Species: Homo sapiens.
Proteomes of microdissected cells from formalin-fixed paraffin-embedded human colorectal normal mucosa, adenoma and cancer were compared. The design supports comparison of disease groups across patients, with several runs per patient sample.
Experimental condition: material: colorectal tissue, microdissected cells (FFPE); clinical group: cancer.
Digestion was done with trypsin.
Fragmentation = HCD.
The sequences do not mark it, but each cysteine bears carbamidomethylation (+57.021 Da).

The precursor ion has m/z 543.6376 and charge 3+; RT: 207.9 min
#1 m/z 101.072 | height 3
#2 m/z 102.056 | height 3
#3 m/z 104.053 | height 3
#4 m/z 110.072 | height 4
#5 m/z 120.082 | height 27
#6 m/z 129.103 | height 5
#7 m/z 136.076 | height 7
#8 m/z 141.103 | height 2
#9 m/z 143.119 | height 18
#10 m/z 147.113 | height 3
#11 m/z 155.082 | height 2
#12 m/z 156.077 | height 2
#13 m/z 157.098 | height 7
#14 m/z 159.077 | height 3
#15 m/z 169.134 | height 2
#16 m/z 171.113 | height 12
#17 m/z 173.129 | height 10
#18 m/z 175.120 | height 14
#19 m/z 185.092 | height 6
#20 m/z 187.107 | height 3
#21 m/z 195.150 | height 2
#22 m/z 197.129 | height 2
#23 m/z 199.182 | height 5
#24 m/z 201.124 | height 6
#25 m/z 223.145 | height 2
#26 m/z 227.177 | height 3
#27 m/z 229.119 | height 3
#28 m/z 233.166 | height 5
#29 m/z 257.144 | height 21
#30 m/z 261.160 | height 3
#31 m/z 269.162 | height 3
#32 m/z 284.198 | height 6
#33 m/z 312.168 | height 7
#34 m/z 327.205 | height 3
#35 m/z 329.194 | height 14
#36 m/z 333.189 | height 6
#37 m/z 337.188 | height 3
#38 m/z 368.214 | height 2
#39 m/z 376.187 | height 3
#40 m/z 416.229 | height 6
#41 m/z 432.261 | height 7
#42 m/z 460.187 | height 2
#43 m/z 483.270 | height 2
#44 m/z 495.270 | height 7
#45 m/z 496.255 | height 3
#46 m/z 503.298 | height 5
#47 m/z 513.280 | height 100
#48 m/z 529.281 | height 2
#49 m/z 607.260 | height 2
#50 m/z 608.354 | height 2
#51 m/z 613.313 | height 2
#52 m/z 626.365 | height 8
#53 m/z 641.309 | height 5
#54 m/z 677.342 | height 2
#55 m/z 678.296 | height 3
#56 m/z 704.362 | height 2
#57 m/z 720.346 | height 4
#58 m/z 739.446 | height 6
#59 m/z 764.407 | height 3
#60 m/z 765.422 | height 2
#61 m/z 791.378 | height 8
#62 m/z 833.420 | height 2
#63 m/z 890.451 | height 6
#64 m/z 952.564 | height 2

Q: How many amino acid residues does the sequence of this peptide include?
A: The peptide has 16 residues.

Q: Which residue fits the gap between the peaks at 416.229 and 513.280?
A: The gap amounts to 97.051; the matching residue is proline (P) at residue mass 97.053.

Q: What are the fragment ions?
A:
- 175.120: y1
- 329.194: y3
- 416.229: y4
- 513.280: y5
- 257.144: y5^2+
- 626.365: y6
- 739.446: y7
- 952.564: y10
- 171.113: b2
- 284.198: b3
- 677.342: b6
- 791.378: b8
- 890.451: b9
- 312.168: y3-NH3
- 495.270: y5-H2O
- 496.255: y5-NH3
- 608.354: y6-H2O
- 143.119: a2
- 129.103: internal GV-CO
- 155.082: internal PG
- 157.098: internal GV
- 185.092: internal PS
- 199.182: internal LI-CO
- 227.177: internal LI
- 233.166: internal IF-CO
- 261.160: internal IF
- 327.205: internal GGVL
- 376.187: internal IFD
- 104.053: Imm-M
- 120.082: Imm-F

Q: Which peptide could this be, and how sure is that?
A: AVIFDMGGVLIPSPGR (99%)

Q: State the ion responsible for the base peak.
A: The peak at m/z 513.280 comes from y5, that is, the last 5 residues (PSPGR), charge 1+.

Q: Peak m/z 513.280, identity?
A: At m/z 513.280: y5, corresponding to the last 5 residues (PSPGR), charge 1+.

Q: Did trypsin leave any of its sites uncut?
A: The peptide contains none.